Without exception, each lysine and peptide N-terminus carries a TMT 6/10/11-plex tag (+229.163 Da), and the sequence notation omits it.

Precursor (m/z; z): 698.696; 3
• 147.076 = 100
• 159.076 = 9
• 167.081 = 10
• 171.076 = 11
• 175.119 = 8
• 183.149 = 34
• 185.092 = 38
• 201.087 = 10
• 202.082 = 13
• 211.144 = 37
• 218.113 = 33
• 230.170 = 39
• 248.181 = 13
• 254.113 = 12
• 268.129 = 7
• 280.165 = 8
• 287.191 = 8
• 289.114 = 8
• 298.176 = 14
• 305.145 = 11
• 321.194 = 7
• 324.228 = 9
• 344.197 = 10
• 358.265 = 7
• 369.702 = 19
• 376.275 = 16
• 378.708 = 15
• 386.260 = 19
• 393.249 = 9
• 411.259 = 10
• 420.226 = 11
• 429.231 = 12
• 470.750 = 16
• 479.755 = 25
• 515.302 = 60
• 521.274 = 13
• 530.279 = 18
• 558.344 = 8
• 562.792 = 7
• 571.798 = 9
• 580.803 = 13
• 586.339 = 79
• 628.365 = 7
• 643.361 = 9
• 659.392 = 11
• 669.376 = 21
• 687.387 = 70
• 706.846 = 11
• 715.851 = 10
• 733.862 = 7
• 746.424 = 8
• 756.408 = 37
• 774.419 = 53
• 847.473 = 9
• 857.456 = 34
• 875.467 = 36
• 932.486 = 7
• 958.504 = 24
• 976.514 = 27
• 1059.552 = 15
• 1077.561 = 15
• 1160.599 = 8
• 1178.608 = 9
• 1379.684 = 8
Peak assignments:
mz,ion
147.076,y1
159.076,int SA
167.081,int SP-H2O
183.149,int PL-CO
185.092,int SP
201.087,y2-NH3
202.082,int SN
211.144,int PL
218.113,y2
230.170,whole tag
280.165,int SPL-H2O
287.191,b1
289.114,int SNS
298.176,int SPL
305.145,y3
324.228,int PLI
358.265,a2
386.260,b2
411.259,int SPLI
515.302,b3
558.344,a4
586.339,b4
628.365,y6
659.392,a5
669.376,b5-H2O
687.387,b5
746.424,a6
756.408,b6-H2O
774.419,b6
847.473,a7
857.456,b7-H2O
875.467,b7
958.504,b8-H2O
976.514,b8
1059.552,b9-H2O
1077.561,b9
1160.599,b10-H2O
1178.608,b10
1379.684,b12
Candidate: GVEATSTTTTSNSPLISAQ, probability 0.99
PTMs: only the fixed ones | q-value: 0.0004 | From protein: Geranylgeranyl transferase type-1 subunit beta (betaggt-I, Q24172) | Taxon: Drosophila melanogaster | Residues whose order the peaks leave open: S11-N12, P14-I16

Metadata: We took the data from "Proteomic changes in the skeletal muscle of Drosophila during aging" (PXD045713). The sample under study is from Drosophila melanogaster. The sample: run type: fraction series; strain: w1118; material: thorax (skeletal muscle), male; mixed conditions: age 1 week and 8 weeks; fraction: 8. The sample was digested using trypsin. Mass spectrometer Orbitrap Fusion, fragmentation HCD.